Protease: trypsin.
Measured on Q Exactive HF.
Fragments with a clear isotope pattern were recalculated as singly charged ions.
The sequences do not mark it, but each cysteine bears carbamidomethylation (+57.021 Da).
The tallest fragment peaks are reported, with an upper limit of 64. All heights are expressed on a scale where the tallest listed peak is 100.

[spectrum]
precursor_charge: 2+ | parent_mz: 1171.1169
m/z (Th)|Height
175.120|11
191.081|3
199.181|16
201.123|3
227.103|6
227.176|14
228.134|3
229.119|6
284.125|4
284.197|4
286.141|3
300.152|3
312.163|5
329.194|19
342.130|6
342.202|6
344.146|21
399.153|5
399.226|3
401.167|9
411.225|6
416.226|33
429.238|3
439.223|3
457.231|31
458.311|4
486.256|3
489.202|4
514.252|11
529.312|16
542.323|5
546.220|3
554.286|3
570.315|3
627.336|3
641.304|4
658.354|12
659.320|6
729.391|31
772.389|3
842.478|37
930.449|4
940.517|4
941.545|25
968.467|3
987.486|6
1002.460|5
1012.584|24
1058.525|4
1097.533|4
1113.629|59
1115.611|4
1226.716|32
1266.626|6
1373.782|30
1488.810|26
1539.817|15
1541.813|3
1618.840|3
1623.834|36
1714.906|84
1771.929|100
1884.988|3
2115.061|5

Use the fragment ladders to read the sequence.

Taking the precursor at m/z 1171.1169 with its charge of 2+, we get a neutral mass of 2340.219 Da.

y ladder, starting at 19.018 for water plus a proton, read from the C-terminus:
y1 175.120: +156.102 = R
y3 329.194: +154.074 = a gap, perhaps G + P
y4 416.226: +87.032 = S
y5 529.312: +113.086 = L/I
y6 658.354: +129.042 = E
y7 729.391: +71.037 = A
y8 842.478: +113.087 = L/I
y9 941.545: +99.067 = V
y10 1012.584: +71.039 = A
y11 1113.629: +101.045 = T
y12 1226.716: +113.087 = L/I
y13 1373.782: +147.066 = F
y14 1488.810: +115.028 = D
y16 1714.906: +226.096 = a gap, perhaps E + P
y17 1771.929: +57.023 = G
y ion 2115.061: +343.132 = a stretch that the mass alone does not identify
Difference between MH+ and the last y ion: 226.17 = possibly L/I + L/I

Beginning at a proton (1.007), read the b ions from the N-terminus:
b2 227.176: +226.169 = possibly L/I + L/I
b3 342.202: +115.026 = D
b4 457.231: +115.029 = D
b5 570.315: +113.084 = L/I
b6 627.336: +57.021 = G
b ion 968.467: +341.131 = a stretch that the mass alone does not identify

Reading, N- to C-terminus: [226.169 Da]DDLG[226.096 Da]DFLTAVLAELS[154.074 Da]R (unresolved stretches are given as masses). Mass does not tell L from I, so L stands for either.

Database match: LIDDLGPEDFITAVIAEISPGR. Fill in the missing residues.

The gap of 226.169 is LI, calculated 226.168.
The gap of 226.096 is PE, calculated 226.095.
The gap of 154.074 is PG, calculated 154.074.
The whole peptide comes to 2340.221 Da, against 2340.219 measured.

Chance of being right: 0.99
Interpreted peaks:
| m/z | ion |
|---|---|
| 175.120 | y1 +R |
| 329.194 | y3 +PG |
| 416.226 | y4 +S |
| 529.312 | y5 +I |
| 658.354 | y6 +E |
| 729.391 | y7 +A |
| 842.478 | y8 +I |
| 941.545 | y9 +V |
| 1012.584 | y10 +A |
| 1113.629 | y11 +T |
| 1226.716 | y12 +I |
| 1373.782 | y13 +F |
| 1488.810 | y14 +D |
| 1714.906 | y16 +PE |
| 1771.929 | y17 +G |
| 2115.061 | y20 +DDL |
| 227.176 | b2 +LI |
| 342.202 | b3 +D |
| 457.231 | b4 +D |
| 570.315 | b5 +L |
| 627.336 | b6 +G |
| 968.467 | b9 +PED |
| 439.223 | b4-18 |
| 199.181 | a2 |
| 429.238 | a4 |
| 542.323 | a5 |
| 201.123 | int(IS) |
| 227.103 | int(PE) |
| 229.119 | int(ID) |
| 284.125 | int(GPE) |
| 284.197 | int(AVI) |
| 286.141 | int(DLG) |
| 342.130 | int(PED) |
| 344.146 | int(IDD) |
| 399.153 | int(GPED) |
| 401.167 | int(DDLG) |
| 489.202 | int(PEDF) |